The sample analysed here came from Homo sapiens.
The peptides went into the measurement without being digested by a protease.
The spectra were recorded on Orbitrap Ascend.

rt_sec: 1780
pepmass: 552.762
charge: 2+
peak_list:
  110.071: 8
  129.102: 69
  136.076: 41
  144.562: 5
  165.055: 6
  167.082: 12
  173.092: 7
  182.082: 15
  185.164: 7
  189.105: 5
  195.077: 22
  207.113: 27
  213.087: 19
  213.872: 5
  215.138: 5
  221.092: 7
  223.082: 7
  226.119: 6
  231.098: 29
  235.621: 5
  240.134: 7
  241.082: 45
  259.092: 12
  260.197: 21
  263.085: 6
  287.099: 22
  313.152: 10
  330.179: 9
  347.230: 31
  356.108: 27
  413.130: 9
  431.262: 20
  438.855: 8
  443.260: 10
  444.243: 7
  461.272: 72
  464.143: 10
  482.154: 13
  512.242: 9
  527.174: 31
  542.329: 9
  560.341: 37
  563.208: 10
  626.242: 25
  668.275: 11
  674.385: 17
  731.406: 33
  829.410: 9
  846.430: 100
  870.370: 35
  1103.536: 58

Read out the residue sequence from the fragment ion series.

Precursor m/z 552.762 at 2+ works out to 1103.509 Da neutral mass.

y series, C-terminal end first, starting from the mass of water plus a proton (19.018):
y2 260.197: +241.179 = tentatively K + L/I, order unknown
y3 347.230: +87.033 = S
y4 461.272: +114.042 = N
y5 560.341: +99.069 = V
y6 674.385: +114.044 = N
y7 731.406: +57.021 = G
y8 846.430: +115.024 = D
Final y -> MH+: 258.09 = a mass that would fit E + E

Combined: <gap 258.09>DGNVNS<gap 241.179>. These steps give only the mass of each gap.

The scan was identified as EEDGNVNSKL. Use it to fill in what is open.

EE accounts for the 258.09 gap (calc. 258.085).
KL accounts for the 241.179 gap (calc. 241.179).
Its calculated mass is 1103.509 Da, and the precursor gives 1103.509.

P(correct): 99%
Peak assignments:
260.197  y(2) +KL
347.230  y(3) +S
461.272  y(4) +N
560.341  y(5) +V
674.385  y(6) +N
731.406  y(7) +G
846.430  y(8) +D
259.092  b(2) +EE
443.260  y(4)-H2O
444.243  y(4)-NH3
542.329  y(5)-H2O
829.410  y(8)-NH3
241.082  b(2)-H2O
356.108  b(3)-H2O
413.130  b(4)-H2O
527.174  b(5)-H2O
626.242  b(6)-H2O
231.098  a(2)
287.099  internal-DGN
330.179  internal-NSK